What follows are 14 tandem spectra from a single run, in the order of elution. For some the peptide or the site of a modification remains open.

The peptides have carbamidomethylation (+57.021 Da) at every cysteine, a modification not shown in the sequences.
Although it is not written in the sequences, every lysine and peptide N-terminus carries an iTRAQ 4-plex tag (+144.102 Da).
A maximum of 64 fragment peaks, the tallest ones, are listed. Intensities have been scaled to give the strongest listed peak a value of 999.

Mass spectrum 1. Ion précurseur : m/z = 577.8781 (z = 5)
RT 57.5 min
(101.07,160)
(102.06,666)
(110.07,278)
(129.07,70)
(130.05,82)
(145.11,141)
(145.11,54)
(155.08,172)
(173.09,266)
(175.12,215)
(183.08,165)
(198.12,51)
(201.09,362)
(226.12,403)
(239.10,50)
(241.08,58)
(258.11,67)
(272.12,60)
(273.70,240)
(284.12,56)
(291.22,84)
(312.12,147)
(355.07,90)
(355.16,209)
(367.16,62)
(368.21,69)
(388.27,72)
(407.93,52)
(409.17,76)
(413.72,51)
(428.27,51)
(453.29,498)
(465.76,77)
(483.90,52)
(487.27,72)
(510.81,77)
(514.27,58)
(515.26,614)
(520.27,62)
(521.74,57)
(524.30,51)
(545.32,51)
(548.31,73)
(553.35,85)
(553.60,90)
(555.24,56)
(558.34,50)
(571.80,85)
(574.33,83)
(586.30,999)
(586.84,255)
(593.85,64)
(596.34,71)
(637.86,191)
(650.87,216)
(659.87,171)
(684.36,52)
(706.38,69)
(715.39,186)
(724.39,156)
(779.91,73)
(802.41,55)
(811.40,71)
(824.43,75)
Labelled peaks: imm. Q (101.07); imm. E (102.06); whole tag (145.11); y1 (175.12); EGA internal (258.11); AEA internal (272.12); PQE internal (355.16); b3-H2O (368.21); y5^2 (453.29); a4 (487.27); y6^2 (510.81); b4 (515.26); y7-H3PO4^2 (545.32); PQEAE internal (555.24); b5 (586.30); y10-H3PO4^2 (659.87); y11-H3PO4^2 (724.39); b7 (811.40); y13-H3PO4^2 (824.43)
Top hit: GPSEAPQEAEAEEGATS(+79.97)DGEKKR
Reliability: 0.80
Runners-up: GPSEAPQEAEAEEGAT(+79.97)SDGEKKR, probability 0.10
Localization is not certain.

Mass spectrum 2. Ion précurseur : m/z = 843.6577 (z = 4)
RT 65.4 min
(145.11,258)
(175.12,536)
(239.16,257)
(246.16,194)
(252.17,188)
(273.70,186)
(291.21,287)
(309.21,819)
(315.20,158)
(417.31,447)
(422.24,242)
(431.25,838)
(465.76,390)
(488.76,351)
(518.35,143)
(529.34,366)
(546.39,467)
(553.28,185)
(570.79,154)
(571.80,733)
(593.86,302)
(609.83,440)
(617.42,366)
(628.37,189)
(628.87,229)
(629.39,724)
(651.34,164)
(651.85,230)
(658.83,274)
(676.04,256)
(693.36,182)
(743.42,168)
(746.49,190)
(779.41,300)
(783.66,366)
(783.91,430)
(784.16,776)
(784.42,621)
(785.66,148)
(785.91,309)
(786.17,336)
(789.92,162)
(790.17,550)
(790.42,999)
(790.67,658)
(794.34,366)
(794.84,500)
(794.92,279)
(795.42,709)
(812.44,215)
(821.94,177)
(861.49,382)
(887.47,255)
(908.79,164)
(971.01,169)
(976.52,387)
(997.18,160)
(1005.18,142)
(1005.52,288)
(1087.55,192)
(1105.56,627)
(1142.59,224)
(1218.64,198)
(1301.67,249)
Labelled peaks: whole tag (145.11); y1 (175.12); y2 (246.16); y4^2 (309.21); b3^2 (315.20); b1 (417.31); y6-H2O^2 (422.24); y6^2 (431.25); y7^2 (488.76); y3 (518.35); b6^2 (529.34); y8^2 (553.28); b7^2 (593.86); y9^2 (609.83); y4 (617.42); b8-H3PO4^2 (628.37); b8-H3PO4^2 13C (628.87); b3 (629.39); y10-H3PO4^2 (651.34); y10-H3PO4^2 13C (651.85); b10-H3PO4^2 (743.42); y6 (861.49); b13-H3PO4^2 (887.47); y7 (976.52); y8-H2O (1087.55); y8 (1105.56); y9 (1218.64); y10-H3PO4 (1301.67)
Top hit: KPDGVKES(+79.97)TESSNTT(+79.97)IEDEDVKAR
Reliability: 0.80
Runners-up: KPDGVKEST(+79.97)ESSNTT(+79.97)IEDEDVKAR, probability 0.10
Localization is not certain.

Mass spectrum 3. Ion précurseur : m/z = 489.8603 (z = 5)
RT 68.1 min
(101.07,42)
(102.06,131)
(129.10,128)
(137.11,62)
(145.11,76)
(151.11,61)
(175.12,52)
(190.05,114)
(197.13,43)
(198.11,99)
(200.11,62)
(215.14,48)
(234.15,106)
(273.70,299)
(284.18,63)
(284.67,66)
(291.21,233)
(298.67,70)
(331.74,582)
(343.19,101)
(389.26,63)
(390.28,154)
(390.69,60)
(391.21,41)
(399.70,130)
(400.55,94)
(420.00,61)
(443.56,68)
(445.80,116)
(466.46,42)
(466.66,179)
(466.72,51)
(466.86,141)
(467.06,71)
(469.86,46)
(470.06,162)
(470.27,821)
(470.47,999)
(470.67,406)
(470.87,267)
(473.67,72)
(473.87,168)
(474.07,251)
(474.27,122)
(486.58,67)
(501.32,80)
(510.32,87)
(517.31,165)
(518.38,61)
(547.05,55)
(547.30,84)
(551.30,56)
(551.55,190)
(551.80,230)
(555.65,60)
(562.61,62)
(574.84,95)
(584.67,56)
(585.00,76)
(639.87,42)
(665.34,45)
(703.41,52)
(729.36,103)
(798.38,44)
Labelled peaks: imm. E (102.06); whole tag (145.11); b1^2 (151.11); b3-H3PO4^2 (234.15); y1 (291.21); b4-H3PO4^2 (298.67); y3^2 (331.74); y4^2 (389.26); y2 (390.28); b6-H3PO4^2 (399.70); y5^2 (445.80); prec-H3PO4^5 (470.27); prec-H3PO4^5 13C (470.47); prec-H3PO4^5 13C2 (470.67); prec-H3PO4^5 13C3 (470.87); y6-H2O^2 (501.32); y6^2 (510.32); y9^3 (517.31); y10^3 (555.65); y7^2 (574.84); y11^3 (584.67); y11^3 13C (585.00); b10-H3PO4^2 (729.36); b6-H3PO4 (798.38)
Top hit: RPS(+79.97)ESDKEEELDKVK
Reliability: 0.95

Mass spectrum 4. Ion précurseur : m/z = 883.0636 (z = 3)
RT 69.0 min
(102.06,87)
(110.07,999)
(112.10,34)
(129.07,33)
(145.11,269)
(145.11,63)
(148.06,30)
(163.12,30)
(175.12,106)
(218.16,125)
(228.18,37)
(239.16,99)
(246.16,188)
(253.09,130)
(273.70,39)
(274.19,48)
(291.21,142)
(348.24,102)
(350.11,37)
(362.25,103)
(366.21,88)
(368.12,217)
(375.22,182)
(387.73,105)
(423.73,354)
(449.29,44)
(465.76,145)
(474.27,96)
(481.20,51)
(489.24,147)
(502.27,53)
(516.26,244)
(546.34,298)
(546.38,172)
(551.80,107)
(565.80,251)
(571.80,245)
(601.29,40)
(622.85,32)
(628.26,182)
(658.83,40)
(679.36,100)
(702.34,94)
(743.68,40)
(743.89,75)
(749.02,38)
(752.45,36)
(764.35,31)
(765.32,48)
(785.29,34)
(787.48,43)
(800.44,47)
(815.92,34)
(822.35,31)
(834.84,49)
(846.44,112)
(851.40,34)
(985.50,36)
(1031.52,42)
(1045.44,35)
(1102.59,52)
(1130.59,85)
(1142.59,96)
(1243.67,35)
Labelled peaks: imm. E (102.06); imm. H (110.07); whole tag (145.11); y1 (148.06); a1 (218.16); b1 (246.16); HD internal (253.09); b5^2 (366.21); HDD internal (368.12); b6^2 (423.73); b3 (474.27); HDDL internal (481.20); b8^2 (516.26); b9^2 (565.80); y5 (628.26); b11^2 (679.36); b12^2 (743.89); y6 (765.32); b6 (846.44); b8 (1031.52); a9 (1102.59); b9 (1130.59); b10 (1243.67)
Top hit: TVETRDGQVINETS(+79.97)QHHDDLE
Reliability: 0.55
Runners-up: TVETRDGQVINET(+79.97)SQHHDDLE, probability 0.40
Localization is not certain.

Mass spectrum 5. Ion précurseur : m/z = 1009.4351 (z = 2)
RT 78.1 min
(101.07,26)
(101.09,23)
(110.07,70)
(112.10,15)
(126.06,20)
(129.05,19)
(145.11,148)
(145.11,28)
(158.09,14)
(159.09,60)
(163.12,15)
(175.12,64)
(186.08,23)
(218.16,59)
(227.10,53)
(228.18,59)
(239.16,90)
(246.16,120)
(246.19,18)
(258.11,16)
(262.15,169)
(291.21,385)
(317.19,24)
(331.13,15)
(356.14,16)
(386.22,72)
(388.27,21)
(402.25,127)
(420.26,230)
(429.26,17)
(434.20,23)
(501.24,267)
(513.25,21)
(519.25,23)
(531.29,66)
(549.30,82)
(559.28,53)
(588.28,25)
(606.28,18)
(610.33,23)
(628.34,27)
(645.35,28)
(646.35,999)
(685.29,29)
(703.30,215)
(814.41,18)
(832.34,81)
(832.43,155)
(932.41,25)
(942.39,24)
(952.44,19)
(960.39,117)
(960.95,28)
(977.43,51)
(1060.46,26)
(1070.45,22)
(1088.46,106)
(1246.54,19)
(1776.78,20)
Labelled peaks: imm. Q (101.07); whole tag (145.11); imm. W (159.09); a1 (218.16); PE internal (227.10); b1 (246.16); EQ internal (258.11); y1 (291.21); b2 (317.19); PEE internal (356.14); b3-H2O (386.22); y2-H2O (402.25); y2 (420.26); b4-H2O (501.24); b4 (519.25); y3-H2O (531.29); y3 (549.30); b5-H3PO4 (588.28); y4-H2O (628.34); y4 (646.35); b6-H3PO4 (703.30); y5-H2O (814.41); b7-H3PO4 (832.34); y5 (832.43); b8-H3PO4 (960.39); b9-H3PO4 (1088.46)
Top hit: TASDS(+79.97)DEQQWPEEK
Reliability: 0.60
Runners-up: TAS(+79.97)DSDEQQWPEEK, probability 0.40
Localization is not certain.

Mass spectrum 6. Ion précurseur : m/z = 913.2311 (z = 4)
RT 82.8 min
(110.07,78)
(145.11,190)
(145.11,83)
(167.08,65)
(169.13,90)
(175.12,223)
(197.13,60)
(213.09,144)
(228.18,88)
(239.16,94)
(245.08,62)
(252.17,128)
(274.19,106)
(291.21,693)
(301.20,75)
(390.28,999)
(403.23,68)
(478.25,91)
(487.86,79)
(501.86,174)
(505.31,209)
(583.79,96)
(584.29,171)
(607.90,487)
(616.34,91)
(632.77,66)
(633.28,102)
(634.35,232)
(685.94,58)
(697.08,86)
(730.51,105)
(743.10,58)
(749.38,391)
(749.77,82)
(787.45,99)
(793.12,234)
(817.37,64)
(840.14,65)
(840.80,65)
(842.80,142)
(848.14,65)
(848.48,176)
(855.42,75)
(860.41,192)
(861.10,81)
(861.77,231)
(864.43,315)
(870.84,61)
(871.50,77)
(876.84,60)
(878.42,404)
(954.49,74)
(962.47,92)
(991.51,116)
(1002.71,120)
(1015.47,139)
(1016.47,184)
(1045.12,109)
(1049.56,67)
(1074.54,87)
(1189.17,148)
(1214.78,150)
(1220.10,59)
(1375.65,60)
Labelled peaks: whole tag (145.11); PD internal (213.09); ED internal (245.08); y1-NH3 (274.19); y1 (291.21); y2 (390.28); b5^2 (501.86); y3 (505.31); b7^2 (607.90); y4-H2O (616.34); y4 (634.35); b9^2 (685.94); b14^3 (697.08); b4 (730.51); y5 (749.38); b17^3 (793.12); y6-H2O (860.41); y6 (878.42); y7 (991.51); b5 (1002.71); b14^2 (1045.12); y8-H3PO4 (1074.54); b17^2 (1189.17); b7 (1214.78)
Top hit: SLLKKPDGVKESTESSNTT(+79.97)IEDEDVK
Reliability: 0.50
Runners-up: SLLKKPDGVKESTESSNT(+79.97)TIEDEDVK, probability 0.20; SLLKKPDGVKESTESS(+79.97)NTTIEDEDVK, probability 0.10; SLLKKPDGVKESTES(+79.97)SNTTIEDEDVK, probability 0.10
Localization is not certain.

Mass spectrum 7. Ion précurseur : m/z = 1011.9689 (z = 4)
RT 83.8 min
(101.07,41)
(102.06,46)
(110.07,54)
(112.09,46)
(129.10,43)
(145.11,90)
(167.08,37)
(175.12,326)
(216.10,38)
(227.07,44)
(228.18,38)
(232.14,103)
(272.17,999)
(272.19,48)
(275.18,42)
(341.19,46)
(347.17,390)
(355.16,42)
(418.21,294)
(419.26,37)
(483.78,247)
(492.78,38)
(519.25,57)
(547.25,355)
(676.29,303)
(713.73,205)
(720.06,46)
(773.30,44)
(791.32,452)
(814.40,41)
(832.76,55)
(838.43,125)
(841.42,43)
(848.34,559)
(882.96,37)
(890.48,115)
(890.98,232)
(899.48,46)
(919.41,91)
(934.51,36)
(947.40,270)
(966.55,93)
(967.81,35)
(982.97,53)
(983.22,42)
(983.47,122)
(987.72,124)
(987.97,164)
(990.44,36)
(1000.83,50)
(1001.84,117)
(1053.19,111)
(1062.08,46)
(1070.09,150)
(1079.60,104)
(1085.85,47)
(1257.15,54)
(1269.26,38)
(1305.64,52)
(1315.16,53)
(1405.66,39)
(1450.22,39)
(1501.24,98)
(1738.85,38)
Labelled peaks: imm. Q (101.07); imm. E (102.06); imm. R-NH3 (112.09); whole tag (145.11); y1 (175.12); SQ internal (216.10); b1 (232.14); y2 (272.17); y3-H3PO4 (341.19); b2 (347.17); y5^2 (355.16); b3 (418.21); y7-H3PO4^2 (419.26); y8-H3PO4^2 (483.78); a4 (519.25); b4 (547.25); b5 (676.29); b6-H2O (773.30); b6 (791.32); PKAEED internal (814.40); b7 (848.34); y14-H3PO4^2 (890.48); y14-H3PO4^2 13C (890.98); a8 (919.41); b8 (947.40); y8-H3PO4 (966.55); y16-H3PO4^2 (1070.09); y19^2 (1305.64); y23-H3PO4^2 (1450.22)
Top hit: SDAEEDGVTGSQDEEDSKPKAEEDEILNRS(+79.97)PR
Reliability: 0.99

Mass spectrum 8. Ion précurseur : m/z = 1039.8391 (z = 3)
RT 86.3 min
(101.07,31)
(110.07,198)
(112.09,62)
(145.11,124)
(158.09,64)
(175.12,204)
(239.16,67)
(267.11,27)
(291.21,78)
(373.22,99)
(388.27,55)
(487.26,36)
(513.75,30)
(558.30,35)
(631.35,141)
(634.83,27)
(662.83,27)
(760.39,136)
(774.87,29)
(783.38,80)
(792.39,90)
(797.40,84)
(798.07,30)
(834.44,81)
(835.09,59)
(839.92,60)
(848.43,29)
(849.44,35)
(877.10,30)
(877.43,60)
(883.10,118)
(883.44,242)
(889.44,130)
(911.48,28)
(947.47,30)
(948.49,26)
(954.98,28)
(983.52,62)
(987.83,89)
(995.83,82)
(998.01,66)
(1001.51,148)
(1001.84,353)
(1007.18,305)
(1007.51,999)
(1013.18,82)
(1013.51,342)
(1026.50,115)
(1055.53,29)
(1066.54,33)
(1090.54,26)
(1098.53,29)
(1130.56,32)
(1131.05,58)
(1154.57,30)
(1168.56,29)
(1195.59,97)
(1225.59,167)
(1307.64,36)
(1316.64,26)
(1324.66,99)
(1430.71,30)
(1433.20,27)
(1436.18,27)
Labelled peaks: imm. Q (101.07); imm. H (110.07); imm. R-NH3 (112.09); whole tag (145.11); y1-NH3 (158.09); y1 (175.12); b2 (373.22); b3 (487.26); y8^2 (513.75); b4 (558.30); y5 (631.35); y12^2 (662.83); y6 (760.39); b12-H2O^2 (774.87); b14-H3PO4^2 (848.43); y7 (889.44); b7-H3PO4 (911.48); y17^2 (954.98); prec-H3PO4^3 (1007.18); prec-H3PO4^3 13C (1007.51); y8 (1026.50); b20-H3PO4^2 (1130.56); b20-H3PO4^2 13C (1131.05); y10 (1168.56); y11 (1225.59); y12-NH3 (1307.64); y12 (1324.66)
Top hit: LDNARQS(+79.97)AERNSNLVGAAHEELQQSR
Reliability: 0.65
Runners-up: LDNARQSAERNS(+79.97)NLVGAAHEELQQSR, probability 0.35
Localization is not certain.

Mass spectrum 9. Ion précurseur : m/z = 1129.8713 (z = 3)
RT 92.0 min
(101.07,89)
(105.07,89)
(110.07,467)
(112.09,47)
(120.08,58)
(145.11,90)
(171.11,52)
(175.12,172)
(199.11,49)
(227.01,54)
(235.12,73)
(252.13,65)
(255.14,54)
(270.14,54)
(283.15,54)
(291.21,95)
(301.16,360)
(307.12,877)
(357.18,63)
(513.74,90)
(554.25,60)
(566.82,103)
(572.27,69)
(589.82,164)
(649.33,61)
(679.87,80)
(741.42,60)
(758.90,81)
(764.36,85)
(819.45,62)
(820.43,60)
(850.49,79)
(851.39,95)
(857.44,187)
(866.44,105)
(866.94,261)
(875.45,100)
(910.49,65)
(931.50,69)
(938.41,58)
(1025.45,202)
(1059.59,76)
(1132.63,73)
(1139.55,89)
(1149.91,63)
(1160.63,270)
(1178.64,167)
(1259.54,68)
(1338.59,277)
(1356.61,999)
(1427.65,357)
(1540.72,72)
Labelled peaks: imm. Q (101.07); imm. H (110.07); imm. R-NH3 (112.09); imm. F (120.08); whole tag (145.11); PT-CO internal (171.11); y1 (175.12); PT internal (199.11); HP internal (235.12); y5^2 (252.13); y2-NH3 (255.14); PTA internal (270.14); b2-H3PO4 (301.16); PTAS internal (357.18); b6^2 (513.74); y6-H2O (572.27); b8-H3PO4^2 (589.82); PKEEL internal (741.42); y8 (764.36); y9 (851.39); b14-H3PO4^2 (875.45); y10 (938.41); y11 (1025.45); b7 (1139.55); b8-H3PO4 (1178.64); y13 (1259.54); y14-H2O (1338.59); y14 (1356.61); y15 (1427.65); y16 (1540.72)
Top hit: SS(+79.97)PKEELHPTASSQLAPSFSSSSSSSSGPR
Reliability: 0.60
Runners-up: S(+79.97)SPKEELHPTASSQLAPSFSSSSSSSSGPR, probability 0.30
Localization is not certain.

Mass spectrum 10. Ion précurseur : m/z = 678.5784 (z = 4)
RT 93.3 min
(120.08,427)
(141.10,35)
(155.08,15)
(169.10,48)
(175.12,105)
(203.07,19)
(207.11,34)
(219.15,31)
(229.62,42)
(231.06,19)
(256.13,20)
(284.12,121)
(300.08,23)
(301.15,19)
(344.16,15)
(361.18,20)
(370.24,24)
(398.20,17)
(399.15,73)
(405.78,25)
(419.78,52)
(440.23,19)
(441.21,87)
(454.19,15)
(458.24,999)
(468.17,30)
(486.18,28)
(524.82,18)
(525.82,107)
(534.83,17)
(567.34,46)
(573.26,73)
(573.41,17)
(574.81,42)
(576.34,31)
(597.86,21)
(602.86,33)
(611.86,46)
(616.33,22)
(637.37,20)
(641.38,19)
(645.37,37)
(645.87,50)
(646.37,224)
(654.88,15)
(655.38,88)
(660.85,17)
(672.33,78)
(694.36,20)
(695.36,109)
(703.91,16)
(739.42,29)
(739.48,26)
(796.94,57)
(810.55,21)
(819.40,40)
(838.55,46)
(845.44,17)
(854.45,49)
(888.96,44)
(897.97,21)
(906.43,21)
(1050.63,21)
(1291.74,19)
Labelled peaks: imm. F (120.08); PA-CO internal (141.10); PG internal (155.08); PA internal (169.10); y1 (175.12); DS internal (203.07); y4^2 (229.62); DD internal (231.06); ASP internal (256.13); PAD internal (284.12); y3-NH3 (344.16); y3 (361.18); b4-H3PO4^2 (370.24); PADD internal (399.15); b5-H3PO4^2 (419.78); y4-H2O (440.23); y4-NH3 (441.21); y4 (458.24); PADDS internal (486.18); b7-H3PO4^2 (525.82); y5 (573.26); b2 (573.41); b7^2 (574.81); b8-H3PO4^2 (576.34); b9-H3PO4^2 (611.86); b8-H2O^2 (616.33); b10-H3PO4^2 (655.38); b9^2 (660.85); y6 (672.33); b10-H2O^2 (695.36); b11-H3PO4^2 (703.91); b12-H3PO4^2 (739.42); b4-H3PO4 (739.48); b13-H3PO4^2 (796.94); y7 (819.40); b5-H3PO4 (838.55); b14-H3PO4^2 (854.45); b15-H3PO4^2 (897.97); y8 (906.43); b7-H3PO4 (1050.63)
Top hit: RKPS(+79.97)VPDTASPADDSFVDPGER
Reliability: 0.99

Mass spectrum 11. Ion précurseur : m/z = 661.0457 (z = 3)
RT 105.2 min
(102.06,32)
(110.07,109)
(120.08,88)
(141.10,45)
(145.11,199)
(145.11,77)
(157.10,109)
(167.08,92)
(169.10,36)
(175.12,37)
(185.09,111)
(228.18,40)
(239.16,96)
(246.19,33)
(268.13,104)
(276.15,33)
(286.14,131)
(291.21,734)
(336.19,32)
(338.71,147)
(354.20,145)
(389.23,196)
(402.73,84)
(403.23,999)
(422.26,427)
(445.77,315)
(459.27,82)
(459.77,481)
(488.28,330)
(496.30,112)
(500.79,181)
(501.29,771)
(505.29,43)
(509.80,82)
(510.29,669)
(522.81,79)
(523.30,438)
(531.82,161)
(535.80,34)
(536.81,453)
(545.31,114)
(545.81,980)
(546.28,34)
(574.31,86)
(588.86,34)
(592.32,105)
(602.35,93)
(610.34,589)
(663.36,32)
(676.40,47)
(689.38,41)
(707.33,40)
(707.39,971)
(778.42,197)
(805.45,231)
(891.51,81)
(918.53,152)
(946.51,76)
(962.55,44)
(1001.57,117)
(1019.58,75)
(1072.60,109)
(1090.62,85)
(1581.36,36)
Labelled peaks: imm. E (102.06); AP-CO internal (141.10); whole tag (145.11); PS-CO internal (157.10); PS-H2O internal (167.08); AP internal (169.10); PS internal (185.09); PST-H2O internal (268.13); b1 (276.15); PST internal (286.14); y1 (291.21); b3^2 (338.71); y5^2 (354.20); b4^2 (403.23); y2 (422.26); b5^2 (459.77); b6-H2O^2 (501.29); y3-H2O (505.29); b6^2 (510.29); y3 (523.30); b7-H2O^2 (536.81); b7^2 (545.81); y4-H2O (592.32); b8^2 (602.35); y4 (610.34); b3 (676.40); y5-H2O (689.38); y5 (707.39); y6 (778.42); b4 (805.45); y7 (891.51); b5 (918.53); y8 (962.55); b6-H2O (1001.57); b6 (1019.58); b7-H2O (1072.60); b7 (1090.62)
Top hit: MQKEITALAPSTMK
Reliability: 0.99

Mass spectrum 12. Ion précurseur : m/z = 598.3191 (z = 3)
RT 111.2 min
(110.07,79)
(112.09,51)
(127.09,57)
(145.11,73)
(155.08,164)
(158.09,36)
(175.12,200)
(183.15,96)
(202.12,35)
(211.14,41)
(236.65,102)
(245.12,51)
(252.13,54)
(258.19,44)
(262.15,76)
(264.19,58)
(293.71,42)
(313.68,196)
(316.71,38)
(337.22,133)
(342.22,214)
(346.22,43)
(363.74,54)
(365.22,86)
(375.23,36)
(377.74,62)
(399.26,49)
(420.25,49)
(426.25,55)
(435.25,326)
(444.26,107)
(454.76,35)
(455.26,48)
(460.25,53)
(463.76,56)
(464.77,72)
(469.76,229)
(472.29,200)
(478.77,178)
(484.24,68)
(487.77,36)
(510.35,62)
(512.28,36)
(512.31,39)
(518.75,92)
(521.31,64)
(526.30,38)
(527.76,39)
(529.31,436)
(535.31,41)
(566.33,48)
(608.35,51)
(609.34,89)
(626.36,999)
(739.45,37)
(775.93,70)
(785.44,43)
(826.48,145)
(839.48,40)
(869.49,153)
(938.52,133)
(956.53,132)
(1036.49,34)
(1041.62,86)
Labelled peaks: imm. R-NH3 (112.09); PG-CO internal (127.09); whole tag (145.11); PG internal (155.08); y1-NH3 (158.09); y1 (175.12); LP-CO internal (183.15); LP internal (211.14); y4^2 (236.65); y2-NH3 (245.12); PGP internal (252.13); b1 (258.19); y2 (262.15); b3^2 (264.19); y6^2 (313.68); b5-H3PO4^2 (342.22); LPGP internal (365.22); y3 (375.23); b6-H3PO4^2 (377.74); b7-H3PO4^2 (435.25); y4-NH3 (455.26); y4 (472.29); b8-H3PO4^2 (478.77); b7^2 (484.24); b3-NH3 (510.35); y5-NH3 (512.28); b8-H2O^2 (518.75); b8^2 (527.76); y5 (529.31); b9-H3PO4^2 (535.31); y6-H2O (608.35); y6-NH3 (609.34); y6 (626.36); y7 (739.45); y8 (826.48); b7-H3PO4 (869.49); b8-H3PO4 (956.53); b8-H2O (1036.49)
Top hit: LLRSS(+79.97)ADSLPGPISR
Reliability: 0.70
Runners-up: LLRS(+79.97)SADSLPGPISR, probability 0.30
Localization is not certain.

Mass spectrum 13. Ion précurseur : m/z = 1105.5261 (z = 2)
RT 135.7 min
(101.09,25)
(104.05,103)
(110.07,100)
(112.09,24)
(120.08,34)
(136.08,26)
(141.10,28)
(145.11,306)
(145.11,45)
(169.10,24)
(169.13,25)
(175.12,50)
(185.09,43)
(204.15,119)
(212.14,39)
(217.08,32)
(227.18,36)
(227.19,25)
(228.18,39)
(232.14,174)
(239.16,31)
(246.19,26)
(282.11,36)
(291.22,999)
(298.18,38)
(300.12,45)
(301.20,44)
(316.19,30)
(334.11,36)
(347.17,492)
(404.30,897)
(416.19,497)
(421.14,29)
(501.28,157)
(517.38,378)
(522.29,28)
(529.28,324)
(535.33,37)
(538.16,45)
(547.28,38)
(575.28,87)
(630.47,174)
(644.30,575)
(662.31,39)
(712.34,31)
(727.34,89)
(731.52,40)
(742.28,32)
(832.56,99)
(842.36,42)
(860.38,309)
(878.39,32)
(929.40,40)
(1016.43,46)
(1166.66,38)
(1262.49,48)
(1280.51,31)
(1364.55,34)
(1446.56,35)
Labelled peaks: imm. M (104.05); whole tag (145.11); a1 (204.15); DT internal (217.08); LI internal (227.18); b1 (232.14); y1 (291.22); TTL-H2O internal (298.18); TTL internal (316.19); SMD internal (334.11); b2 (347.17); y2 (404.30); b3-H3PO4 (416.19); DSSM internal (421.14); y3 (517.38); b4-H3PO4 (529.28); y4 (630.47); b5-H3PO4 (644.30); y5 (731.52); b5 (742.28); y6 (832.56); b7-H3PO4 (860.38); b11-H3PO4 (1280.51)
Top hit: SDS(+79.97)LDTDSSMDTTLILK
Reliability: 0.70
Runners-up: SDSLDTDS(+79.97)SMDTTLILK, probability 0.15; SDSLDTDSS(+79.97)MDTTLILK, probability 0.10; SDSLDT(+79.97)DSSMDTTLILK, probability 0.05
Localization is not certain.

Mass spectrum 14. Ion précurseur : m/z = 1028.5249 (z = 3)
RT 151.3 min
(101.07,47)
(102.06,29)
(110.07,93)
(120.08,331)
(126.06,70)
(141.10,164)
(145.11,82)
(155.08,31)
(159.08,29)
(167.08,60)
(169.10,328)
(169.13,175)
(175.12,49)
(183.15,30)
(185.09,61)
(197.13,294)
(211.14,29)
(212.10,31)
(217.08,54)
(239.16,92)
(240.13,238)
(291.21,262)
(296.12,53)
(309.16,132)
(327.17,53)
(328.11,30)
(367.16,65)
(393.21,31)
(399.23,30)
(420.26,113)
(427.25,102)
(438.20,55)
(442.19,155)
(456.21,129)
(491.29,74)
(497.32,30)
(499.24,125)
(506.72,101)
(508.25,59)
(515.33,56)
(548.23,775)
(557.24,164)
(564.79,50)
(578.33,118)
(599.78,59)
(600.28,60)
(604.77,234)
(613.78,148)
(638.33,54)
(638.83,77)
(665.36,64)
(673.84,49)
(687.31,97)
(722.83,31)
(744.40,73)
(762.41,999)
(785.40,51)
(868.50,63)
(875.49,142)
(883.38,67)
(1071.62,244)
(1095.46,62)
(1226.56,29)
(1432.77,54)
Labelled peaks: imm. E (102.06); imm. F (120.08); PA-CO internal (141.10); whole tag (145.11); AS internal (159.08); PS-H2O internal (167.08); PA internal (169.10); PV-CO internal (169.13); LP-CO internal (183.15); PS internal (185.09); PV internal (197.13); LP internal (211.14); SE internal (217.08); PAA internal (240.13); y1 (291.21); PAAS internal (327.17); b7-H3PO4^2 (393.21); y2 (420.26); b3-H3PO4 (427.25); b7^2 (442.19); PAASE internal (456.21); y3 (491.29); b8^2 (506.72); b9-H3PO4^2 (508.25); b9-H2O^2 (548.23); b9^2 (557.24); b10-H3PO4^2 (564.79); y4 (578.33); b10-H2O^2 (604.77); b10^2 (613.78); b11-H3PO4^2 (638.33); b11-H3PO4^2 13C (638.83); y5 (665.36); b12-H3PO4^2 (673.84); b11^2 (687.31); b12^2 (722.83); y6-H2O (744.40); y6 (762.41); b7-H3PO4 (785.40); y7 (875.49); b7 (883.38); y9 (1071.62); b9-H2O (1095.46); b10 (1226.56)
Top hit: RGS(+79.97)GSVDETLFALPAASEPVIPSSAEK
Reliability: 0.50
Runners-up: RGSGS(+79.97)VDETLFALPAASEPVIPSSAEK, probability 0.45
Localization is not certain.

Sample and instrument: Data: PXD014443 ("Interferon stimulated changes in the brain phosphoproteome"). The sample originates from Mus musculus. Recorded for this sample: material: primary astrocytes; extract: singly phosphorylated peptides; fraction: 2. Enzymatic digestion was performed using trypsin. Mass spectrometer used: Q Exactive.